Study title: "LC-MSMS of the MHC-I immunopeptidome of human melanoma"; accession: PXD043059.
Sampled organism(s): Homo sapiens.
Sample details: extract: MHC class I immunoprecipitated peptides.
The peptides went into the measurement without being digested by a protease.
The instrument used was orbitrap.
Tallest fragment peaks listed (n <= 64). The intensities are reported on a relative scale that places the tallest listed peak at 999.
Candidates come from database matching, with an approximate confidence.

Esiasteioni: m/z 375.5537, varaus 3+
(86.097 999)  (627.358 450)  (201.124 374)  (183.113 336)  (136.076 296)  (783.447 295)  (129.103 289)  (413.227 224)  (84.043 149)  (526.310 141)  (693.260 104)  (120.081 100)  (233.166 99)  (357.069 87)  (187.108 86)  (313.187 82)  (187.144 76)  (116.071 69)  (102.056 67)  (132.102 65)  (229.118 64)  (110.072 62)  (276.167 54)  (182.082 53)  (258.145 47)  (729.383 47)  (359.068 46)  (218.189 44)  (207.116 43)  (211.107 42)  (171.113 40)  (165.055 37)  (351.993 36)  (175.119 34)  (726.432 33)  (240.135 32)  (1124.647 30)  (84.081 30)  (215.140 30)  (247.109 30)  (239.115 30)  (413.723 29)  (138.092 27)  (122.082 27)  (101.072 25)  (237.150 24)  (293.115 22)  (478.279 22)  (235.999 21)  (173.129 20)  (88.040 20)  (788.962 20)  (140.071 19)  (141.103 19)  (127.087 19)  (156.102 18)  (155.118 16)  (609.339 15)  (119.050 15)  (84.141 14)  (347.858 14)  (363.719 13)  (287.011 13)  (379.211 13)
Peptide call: EVIGVTLHTR (prob. 0.99)
Modifications: none
Share of listed intensity explained: 59%
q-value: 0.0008
Source protein: Integrin alpha-3 (ITGA3, P26006)
Position in protein: 721-730
Taxon: Homo sapiens
Neutral mass: 1123.639 Da
Residues the ladder does not order: E1-V2
Explained peaks: y1+ 175.119; y2+ 276.167; y3+ 413.227; y3++ 207.116; y4+ 526.310; y5+ 627.358; y6+ 726.432; y6++ 363.719; y7+ 783.447; b2+ 229.118; y5-H2O+ 609.339; b2-H2O+ 211.107; a1+ 102.056; a2+ 201.124; p+ 1124.647; internal IG 171.113; internal TL-CO 187.144; internal TL 215.140; internal HT 239.115; internal GVT-H2O 240.135; internal GVT 258.145; immonium E-H2O 84.043; immonium L/I 86.097; immonium H 110.072